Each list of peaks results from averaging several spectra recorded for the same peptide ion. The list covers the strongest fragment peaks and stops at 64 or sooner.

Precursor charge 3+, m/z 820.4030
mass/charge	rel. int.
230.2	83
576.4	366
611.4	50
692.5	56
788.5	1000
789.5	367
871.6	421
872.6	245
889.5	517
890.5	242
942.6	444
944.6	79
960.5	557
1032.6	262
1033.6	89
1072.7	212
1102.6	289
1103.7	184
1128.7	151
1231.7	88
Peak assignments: y5 = 576.4; y7 = 788.5; y8 = 889.5; y9 = 960.5; y11 = 1102.6; b9 = 871.6; b12 = 1128.7; b6-17 = 611.4; b10 or b20^2+ = 942.6; y7 iso1 = 789.5; b9 iso1 = 872.6; y8 iso1 = 890.5; y11 iso1 = 1103.7
Ranking:
1) RVTGITDGAAEGTQAAATPDVC[Carbamidomethyl]AAR	90%
Chemical formula: C99H167N33O38S
Intensity explained: 85%
Bond coverage: 7 of 24

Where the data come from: Organism(s): Zea mays. The technique used to fragment the peptides was HCD. Fragment m/z values are accurate only to about 0.5.